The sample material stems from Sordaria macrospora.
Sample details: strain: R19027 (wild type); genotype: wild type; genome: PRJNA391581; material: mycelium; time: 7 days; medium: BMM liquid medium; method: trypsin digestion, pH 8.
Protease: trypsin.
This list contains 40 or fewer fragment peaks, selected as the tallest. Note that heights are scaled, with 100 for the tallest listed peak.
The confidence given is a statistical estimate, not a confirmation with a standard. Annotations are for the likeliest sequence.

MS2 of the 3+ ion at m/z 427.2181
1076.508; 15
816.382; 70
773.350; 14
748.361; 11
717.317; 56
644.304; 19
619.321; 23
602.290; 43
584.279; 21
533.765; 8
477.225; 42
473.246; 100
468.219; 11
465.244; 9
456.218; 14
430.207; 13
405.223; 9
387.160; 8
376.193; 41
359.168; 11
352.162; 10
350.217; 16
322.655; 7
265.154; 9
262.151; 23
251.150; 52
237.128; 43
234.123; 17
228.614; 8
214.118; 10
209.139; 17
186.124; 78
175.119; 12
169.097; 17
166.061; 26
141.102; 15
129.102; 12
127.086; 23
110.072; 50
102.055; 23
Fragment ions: 175.119: y1; 262.151: y2; 376.193: y3; 473.246: y4; 237.128: y4 2+; 602.290: y5; 717.317: y6; 816.382: y7; 477.225: y8 2+; 533.765: y9 2+; 214.118: b2; 456.218: y4-NH3; 228.614: y4-NH3 2+; 584.279: y5-H2O; 468.219: y8-H2O 2+; 186.124: a2; 251.150: IH internal; 350.217: VIH internal; 352.162: HVD internal; 465.244: IHVD internal; 102.055: E immonium; 110.072: H immonium
Proposed peptide: NVIHVDEPNSR (almost certain, 99%)
Modified residues: none
Monoisotopic mass: 1278.6317 Da
Error: +0.6 ppm
Measured neutral mass: 1278.632 Da
Residues whose order the peaks leave open: N1-V2